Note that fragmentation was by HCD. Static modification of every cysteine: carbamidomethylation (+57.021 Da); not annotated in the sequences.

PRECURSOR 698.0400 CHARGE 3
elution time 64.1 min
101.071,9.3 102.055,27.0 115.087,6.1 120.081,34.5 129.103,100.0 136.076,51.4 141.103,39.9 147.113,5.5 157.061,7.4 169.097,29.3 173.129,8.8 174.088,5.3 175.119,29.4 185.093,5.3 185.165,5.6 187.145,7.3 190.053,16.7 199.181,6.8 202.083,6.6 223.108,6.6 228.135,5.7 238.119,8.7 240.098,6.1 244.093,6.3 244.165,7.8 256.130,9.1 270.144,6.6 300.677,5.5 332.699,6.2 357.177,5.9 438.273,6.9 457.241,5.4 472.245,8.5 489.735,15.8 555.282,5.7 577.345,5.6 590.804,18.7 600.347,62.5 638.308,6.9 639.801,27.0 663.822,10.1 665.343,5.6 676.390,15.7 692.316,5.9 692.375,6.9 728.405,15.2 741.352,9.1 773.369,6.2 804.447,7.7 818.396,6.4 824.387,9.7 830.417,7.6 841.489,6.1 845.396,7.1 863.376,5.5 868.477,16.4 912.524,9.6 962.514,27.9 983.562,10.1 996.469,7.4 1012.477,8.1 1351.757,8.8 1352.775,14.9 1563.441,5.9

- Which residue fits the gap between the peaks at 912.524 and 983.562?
  The peaks are 71.038 apart, matching alanine (A) with residue mass 71.037.

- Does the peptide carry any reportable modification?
  No.

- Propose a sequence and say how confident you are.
  1. PASTGAQQPSALAALQPAKER (90%)

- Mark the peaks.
  600.35 y5
141.10 a2
175.12 y1
169.10 b2
962.51 y19++
102.06 imm E
868.48 y17++
676.39 y13++
728.41 y6
983.56 y9
912.52 y8
101.07 imm Q
256.13 b3
741.35 b8
1351.76 y13
238.12 b3-H2O
804.45 y15++
996.47 b11
841.49 y7
357.18 b4
228.14 a3
300.68 y5++

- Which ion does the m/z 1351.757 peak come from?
  That peak, m/z 1351.757, is y13: the last 13 residues (PSALAALQPAKER), charge 1+.

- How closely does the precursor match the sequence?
  Theoretical m/z 698.0430; mass error -4.3 ppm.

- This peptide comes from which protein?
  Serine/arginine repetitive matrix protein 2 (SRRM2, Q9UQ35), residues 2510 to 2530.

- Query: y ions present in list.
  y1, y5, y6, y7, y8, y9, y13, y15, y17 and y19.